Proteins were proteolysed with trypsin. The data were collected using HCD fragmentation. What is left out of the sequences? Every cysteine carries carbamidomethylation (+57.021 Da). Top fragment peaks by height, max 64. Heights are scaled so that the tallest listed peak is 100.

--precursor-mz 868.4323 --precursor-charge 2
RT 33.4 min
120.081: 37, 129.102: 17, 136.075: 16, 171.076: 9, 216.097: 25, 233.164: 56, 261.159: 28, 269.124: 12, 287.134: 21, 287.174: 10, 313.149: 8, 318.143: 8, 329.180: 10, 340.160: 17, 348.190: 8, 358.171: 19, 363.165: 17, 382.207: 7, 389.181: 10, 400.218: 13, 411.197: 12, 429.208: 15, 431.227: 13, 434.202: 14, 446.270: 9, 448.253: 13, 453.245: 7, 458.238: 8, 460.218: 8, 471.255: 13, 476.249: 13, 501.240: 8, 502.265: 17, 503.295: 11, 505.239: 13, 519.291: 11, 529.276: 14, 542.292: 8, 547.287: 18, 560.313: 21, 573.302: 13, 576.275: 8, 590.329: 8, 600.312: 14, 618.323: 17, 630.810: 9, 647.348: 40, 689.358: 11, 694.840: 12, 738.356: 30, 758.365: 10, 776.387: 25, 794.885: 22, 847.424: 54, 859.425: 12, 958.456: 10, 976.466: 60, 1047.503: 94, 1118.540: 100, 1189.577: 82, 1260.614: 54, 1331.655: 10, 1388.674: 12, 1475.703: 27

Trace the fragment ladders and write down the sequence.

Charge 2+ and m/z 868.4323 put the neutral mass of the precursor at 1734.850 Da.

Series: y; read from: C-terminus; start: water plus a proton (19.018):
y? 446.270: +427.252 = an unread stretch
y? 503.295: +57.025 = G
y? 560.313: +57.018 = G
y? 647.348: +87.035 = S
y? 776.387: +129.039 = E
y? 847.424: +71.037 = A
y? 976.466: +129.042 = E
y? 1047.503: +71.037 = A
y? 1118.540: +71.037 = A
y? 1189.577: +71.037 = A
y? 1260.614: +71.037 = A
y? 1331.655: +71.041 = A
y? 1388.674: +57.019 = G
y? 1475.703: +87.029 = S
From the last y ion to the whole peptide (MH+): 260.15 = possibly F + L/I (order not shown)

b ions read from the N-terminal end; the starting point is a proton (1.007):
b2 261.159: +260.152 = possibly F + L/I (order not shown)
b3 348.190: +87.031 = S
b? 476.249: +128.059 = possibly Q, or A + G (order not shown)
b? 547.287: +71.038 = A
b? 618.323: +71.036 = A
b? 689.358: +71.035 = A

Sequence with mass gaps: (260.152 Da)SGAAAAAEAESGG(427.252 Da).

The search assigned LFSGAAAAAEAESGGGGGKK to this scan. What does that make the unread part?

Gap 260.152 -> LF (260.152)
Gap 427.252 -> GGGKK (427.254)
The peptide's calculated mass is 1734.854 Da.

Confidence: 99%
Ions assigned: 120.081 (imm F), 129.102 (y1-H2O), 216.097 (internal-SGA), 233.164 (a2), 261.159 (b2), 287.134 (internal-SGAA), 348.190 (b3), 363.165 (internal-FSGA), 446.270 (y5), 448.253 (a5), 458.238 (b5-H2O), 476.249 (b5), 503.295 (y6), 519.291 (a6), 529.276 (b6-H2O), 547.287 (b6), 560.313 (y7), 590.329 (a7), 600.312 (b7-H2O), 618.323 (b7), 630.810 (y15^2), 647.348 (y8), 689.358 (b8), 694.840 (y17^2), 738.356 (y18^2), 776.387 (y9), 847.424 (y10), 859.425 (p-H2O^2), 958.456 (y11-H2O), 976.466 (y11), 1047.503 (y12), 1118.540 (y13), 1189.577 (y14), 1260.614 (y15), 1331.655 (y16), 1388.674 (y17), 1475.703 (y18)